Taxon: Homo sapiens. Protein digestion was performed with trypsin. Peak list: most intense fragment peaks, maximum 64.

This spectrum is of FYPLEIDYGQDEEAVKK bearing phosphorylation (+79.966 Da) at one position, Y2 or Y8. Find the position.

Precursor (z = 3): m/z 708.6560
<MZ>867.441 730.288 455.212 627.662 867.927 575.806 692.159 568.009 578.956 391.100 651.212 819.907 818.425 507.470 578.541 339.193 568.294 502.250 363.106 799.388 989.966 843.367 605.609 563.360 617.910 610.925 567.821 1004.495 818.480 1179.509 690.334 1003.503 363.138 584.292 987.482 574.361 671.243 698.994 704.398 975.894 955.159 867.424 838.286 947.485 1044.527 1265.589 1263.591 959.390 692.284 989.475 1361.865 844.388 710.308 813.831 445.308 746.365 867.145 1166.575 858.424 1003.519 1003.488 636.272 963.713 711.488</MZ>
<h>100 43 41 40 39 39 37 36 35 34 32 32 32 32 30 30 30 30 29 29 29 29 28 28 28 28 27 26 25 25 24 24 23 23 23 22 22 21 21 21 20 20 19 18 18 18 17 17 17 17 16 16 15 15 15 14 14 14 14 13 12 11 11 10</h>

On the basis of b2 at 391.100, b5 at 730.288 and y15^2 at 867.441, the site that fits is Y2, not Y8. The modification is located at Y2, i.e. FY[+79.9663]PLEIDYGQDEEAVKK.

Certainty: secure, 99%
Annotated peaks: 445.308: y4; 574.361: y5; 818.425: y7; 1003.503: y9; 502.250: y9^2; 1166.575: y10; 867.441: y15^2; 391.100: b2; 730.288: b5; 843.367: b6; 1263.591: y11-H2O; 858.424: y15-H2O^2; 363.106: a2; 568.294: int. PLEID